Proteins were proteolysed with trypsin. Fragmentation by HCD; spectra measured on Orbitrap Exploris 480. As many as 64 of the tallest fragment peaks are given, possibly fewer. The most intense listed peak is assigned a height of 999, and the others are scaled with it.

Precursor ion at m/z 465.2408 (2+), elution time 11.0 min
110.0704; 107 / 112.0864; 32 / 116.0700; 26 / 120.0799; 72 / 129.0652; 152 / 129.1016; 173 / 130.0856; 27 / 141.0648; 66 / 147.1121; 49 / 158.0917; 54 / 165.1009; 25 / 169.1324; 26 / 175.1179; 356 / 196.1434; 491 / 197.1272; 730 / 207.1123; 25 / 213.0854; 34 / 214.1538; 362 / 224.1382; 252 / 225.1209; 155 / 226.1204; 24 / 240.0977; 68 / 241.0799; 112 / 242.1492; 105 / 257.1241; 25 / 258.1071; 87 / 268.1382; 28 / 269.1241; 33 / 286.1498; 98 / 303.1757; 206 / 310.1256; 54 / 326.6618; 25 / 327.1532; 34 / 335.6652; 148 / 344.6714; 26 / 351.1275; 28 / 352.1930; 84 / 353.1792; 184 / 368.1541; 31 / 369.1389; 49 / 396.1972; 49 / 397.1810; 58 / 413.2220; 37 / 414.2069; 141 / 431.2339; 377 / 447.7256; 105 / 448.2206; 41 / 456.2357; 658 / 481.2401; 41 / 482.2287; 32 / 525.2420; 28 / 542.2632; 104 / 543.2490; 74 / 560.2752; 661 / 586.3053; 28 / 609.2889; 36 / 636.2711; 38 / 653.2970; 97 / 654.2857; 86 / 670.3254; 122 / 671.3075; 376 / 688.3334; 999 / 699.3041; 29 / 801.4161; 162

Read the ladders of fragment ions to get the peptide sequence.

The precursor at m/z 465.2408, charge 2+, has a neutral mass of 928.467 Da.

y fragments, read from the C-terminus, starting with one water and one proton (19.018):
y1 175.1179: +156.1001 = R
y2 303.1757: +128.0578 = Q
y3 431.2339: +128.0582 = Q
y4 560.2752: +129.0413 = E
y5 688.3334: +128.0582 = Q
y6 801.4161: +113.0827 = L/I
Step from the final y ion to the whole peptide (MH+): 128.06 = Q

It matches QLQEQQR, which is 928.473 Da by calculation. Telling L from I takes more than these masses.

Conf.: 0.99
Fragment annotation: 175.1179 is y1 | 303.1757 is y2 | 431.2339 is y3 | 560.2752 is y4 | 688.3334 is y5 | 344.6714 is y5 2+ | 801.4161 is y6 | 242.1492 is b2 | 158.0917 is y1-NH3 | 286.1498 is y2-NH3 | 413.2220 is y3-H2O | 414.2069 is y3-NH3 | 542.2632 is y4-H2O | 543.2490 is y4-NH3 | 670.3254 is y5-H2O | 671.3075 is y5-NH3 | 335.6652 is y5-H2O 2+ | 224.1382 is b2-H2O | 225.1209 is b2-NH3 | 352.1930 is b3-H2O | 353.1792 is b3-NH3 | 481.2401 is b4-H2O | 214.1538 is a2 | 456.2357 is precursor-H2O 2+ | 240.0977 is internal QE-H2O | 257.1241 is internal QQ | 258.1071 is internal QE | 112.0864 is imm(R-NH3)